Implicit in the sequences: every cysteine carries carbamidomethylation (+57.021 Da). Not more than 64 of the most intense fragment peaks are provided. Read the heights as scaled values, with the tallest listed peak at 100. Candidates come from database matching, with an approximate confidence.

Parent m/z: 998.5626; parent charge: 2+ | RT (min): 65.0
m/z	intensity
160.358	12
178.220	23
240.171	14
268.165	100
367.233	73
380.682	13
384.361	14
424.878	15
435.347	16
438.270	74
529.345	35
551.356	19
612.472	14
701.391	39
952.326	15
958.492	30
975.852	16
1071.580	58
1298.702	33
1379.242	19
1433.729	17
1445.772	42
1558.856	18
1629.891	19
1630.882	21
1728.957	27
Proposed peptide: (+26)-IQVALFNILQEGDIQIR
How sure: 85%
Alternatives: none close
Modified residues: an acetaldehyde adduct on the N-terminus
Monoisotopic mass: 1995.1153 Da
Error: -2.3 ppm
Bonds covered: 9 of 16
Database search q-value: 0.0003
From protein: Mg-chelatase subunit ChlI-like protein (Fjoh_4336, A5FBS5)
Location: 193-209
Order not fixed by the main ion series: I1-Q2, N7-I8, Q10-E11, G12-D13, I14-R17
Peak assignments:
b2	268.165
b4	438.270
b3	367.233
y9	1071.580
y12	1445.772
y6	701.391
y4	529.345
y11	1298.702
y8	958.492
y15	1728.957
y14 iso1	1630.882
b5	551.356
y14	1629.891
y13	1558.856
a2	240.171

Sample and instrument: The sample originates from Flavobacterium johnsoniae UW101. Conditions of this sample: strain: UW101; extract: SDS-PAGE gel bands, trypsin digest. Protein cleavage by trypsin. MS/MS acquired on Orbitrap Fusion Lumos.